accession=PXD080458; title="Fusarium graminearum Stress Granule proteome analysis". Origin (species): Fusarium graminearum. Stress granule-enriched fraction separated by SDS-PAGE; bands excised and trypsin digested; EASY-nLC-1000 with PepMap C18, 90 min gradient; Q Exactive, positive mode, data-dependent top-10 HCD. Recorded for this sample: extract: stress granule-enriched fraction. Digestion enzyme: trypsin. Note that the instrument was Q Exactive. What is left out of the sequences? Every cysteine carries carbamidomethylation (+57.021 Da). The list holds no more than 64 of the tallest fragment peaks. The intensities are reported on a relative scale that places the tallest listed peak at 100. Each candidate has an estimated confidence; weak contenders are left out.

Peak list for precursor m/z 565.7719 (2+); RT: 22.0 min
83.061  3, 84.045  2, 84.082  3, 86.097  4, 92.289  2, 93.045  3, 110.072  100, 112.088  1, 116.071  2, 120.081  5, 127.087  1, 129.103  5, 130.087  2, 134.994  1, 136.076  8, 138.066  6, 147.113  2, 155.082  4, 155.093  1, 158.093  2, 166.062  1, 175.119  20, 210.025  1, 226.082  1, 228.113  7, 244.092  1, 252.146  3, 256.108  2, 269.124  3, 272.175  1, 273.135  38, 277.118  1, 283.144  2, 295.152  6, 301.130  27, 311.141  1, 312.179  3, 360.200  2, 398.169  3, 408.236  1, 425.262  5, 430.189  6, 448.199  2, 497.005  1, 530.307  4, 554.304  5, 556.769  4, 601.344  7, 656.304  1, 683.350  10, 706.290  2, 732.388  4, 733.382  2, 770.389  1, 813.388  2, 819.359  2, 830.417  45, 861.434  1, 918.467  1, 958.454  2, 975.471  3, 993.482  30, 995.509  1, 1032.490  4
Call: HYFEEIHR
How sure: 99%
Modifications: none
Precursor error: -1.1 ppm
Share of listed intensity explained: 78%
Backbone bonds with an ion: 7 of 7
Protein: Uroporphyrinogen decarboxylase (FUG_LOCUS580641, A0A2H3FUA0)
Taxon: Gibberella zeae
Precursor neutral mass: 1129.529 Da
Order taken from the database: none
Fragment assignments: 175.12 = y1; 312.18 = y2; 425.26 = y3; 554.30 = y4; 683.35 = y5; 830.42 = y6; 993.48 = y7; 301.13 = b2; 448.20 = b3; 706.29 = b5; 158.09 = y1-NH3; 295.15 = y2-NH3; 408.24 = y3-NH3; 813.39 = y6-NH3; 975.47 = y7-H2O; 430.19 = b3-H2O; 273.14 = a2; 556.77 = prec-H2O++; 277.12 = internal-FE; 283.14 = internal-YF-CO; 311.14 = internal-YF; 84.05 = imm E-H2O; 86.10 = imm L/I; 110.07 = imm H; 112.09 = imm R-NH3; 120.08 = imm F; 136.08 = imm Y